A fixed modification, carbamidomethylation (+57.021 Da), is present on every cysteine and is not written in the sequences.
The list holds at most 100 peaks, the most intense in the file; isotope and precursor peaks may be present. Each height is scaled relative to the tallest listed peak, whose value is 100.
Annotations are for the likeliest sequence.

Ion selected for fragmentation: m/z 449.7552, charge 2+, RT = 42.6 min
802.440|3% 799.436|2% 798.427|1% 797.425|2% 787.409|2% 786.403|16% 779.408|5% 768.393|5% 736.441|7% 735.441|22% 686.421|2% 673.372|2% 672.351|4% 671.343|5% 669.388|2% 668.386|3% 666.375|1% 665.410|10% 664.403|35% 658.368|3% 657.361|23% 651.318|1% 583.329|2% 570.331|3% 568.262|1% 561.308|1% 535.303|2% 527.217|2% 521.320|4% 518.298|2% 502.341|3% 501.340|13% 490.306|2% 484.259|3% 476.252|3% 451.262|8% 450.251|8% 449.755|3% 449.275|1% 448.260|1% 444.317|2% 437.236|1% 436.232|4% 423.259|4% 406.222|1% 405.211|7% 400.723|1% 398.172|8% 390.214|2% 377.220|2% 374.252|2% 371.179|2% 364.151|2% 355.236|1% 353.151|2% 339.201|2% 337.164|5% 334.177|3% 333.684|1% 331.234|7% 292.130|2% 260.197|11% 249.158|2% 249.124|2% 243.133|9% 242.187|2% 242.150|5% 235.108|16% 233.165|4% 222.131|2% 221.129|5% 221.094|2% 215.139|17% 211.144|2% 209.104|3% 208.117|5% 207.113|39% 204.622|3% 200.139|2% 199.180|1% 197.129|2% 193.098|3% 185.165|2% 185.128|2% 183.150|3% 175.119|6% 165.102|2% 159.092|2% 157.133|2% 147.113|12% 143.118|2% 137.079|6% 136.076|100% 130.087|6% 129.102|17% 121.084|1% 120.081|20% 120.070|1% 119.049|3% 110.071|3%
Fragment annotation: 147.113 y1+, 260.197 y2+, 331.234 y3+, 444.317 y4+, 501.340 y5+, 664.403 y6+, 735.441 y7+, 235.108 b2+, 398.172 b3+, 129.102 y1-H2O+, 130.087 y1-NH3+, 242.187 y2-H2O+, 207.113 a2+, 449.755 precursor++, 157.133 int(LA-CO), 185.128 int(LA), 193.098 int(YG-CO), 221.094 int(YG), 242.150 int(GLA), 292.130 int(AYG), 334.177 int(YGL), 355.236 int(GLAL), 405.211 int(AYGL), 136.076 immonium Y, 137.079 immonium Y iso1, 208.117 a2+ iso1, 502.341 y5+ iso1, 665.410 y6+ iso1, 736.441 y7+ iso1
Candidate sequences: {"YAYGLALK": 0.99}
Theoretical neutral mass: 897.4960 Da
Precursor error: -0.2 ppm
Matched intensity: 58%
Bonds covered: 7 of 7
Residues the ladder does not order: none

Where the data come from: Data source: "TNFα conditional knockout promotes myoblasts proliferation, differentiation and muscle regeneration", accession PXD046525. The sample was taken from Mus musculus. Recorded for this sample: material: primary myoblasts; genotype: floxed control (Tnf flox); time: 2 days differentiation; extract: cytoplasmic protein fraction. Peptides were generated by digestion with trypsin. Instrument = Orbitrap Exploris 480; fragmentation = HCD.